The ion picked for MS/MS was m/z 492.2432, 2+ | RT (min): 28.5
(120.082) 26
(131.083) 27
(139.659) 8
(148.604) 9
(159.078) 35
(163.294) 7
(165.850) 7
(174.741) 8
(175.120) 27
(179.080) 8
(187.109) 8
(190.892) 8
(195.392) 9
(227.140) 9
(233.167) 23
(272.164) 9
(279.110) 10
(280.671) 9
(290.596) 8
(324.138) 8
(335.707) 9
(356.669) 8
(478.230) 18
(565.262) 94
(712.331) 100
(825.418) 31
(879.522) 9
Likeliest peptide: SALFSSSER
Confidence: 99%
Calculated monoisotopic mass: 982.4720 Da
Matched intensity: 71%
Bonds covered: 5 of 8
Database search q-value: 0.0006
Protein: Spectrin beta chain, non-erythrocytic 1 isoform X1 (LOC113507246, A0A7E5WZP3)
Location: 2514-2522
Organism: Trichoplusia ni
Stretches of unproven order: S1-A2, S6-E8
Fragment matches: 175.120 [y1] | 478.230 [y4] | 565.262 [y5] | 712.331 [y6] | 356.669 [y6^2+] | 825.418 [y7] | 159.078 [b2] | 272.164 [b3] | 131.083 [a2] | 120.082 [immonium F]

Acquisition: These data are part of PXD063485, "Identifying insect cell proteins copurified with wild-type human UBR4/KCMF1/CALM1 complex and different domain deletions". Organism: Trichoplusia ni. Sample conditions: strain: High Five cells; material: purified recombinant human UBR4/KCMF1/CALM1 complex with copurified insect proteins; extract: HisTrap affinity and size-exclusion purification. The peptides result from digestion with trypsin. Which instrument and fragmentation? Orbitrap Exploris 480 and HCD.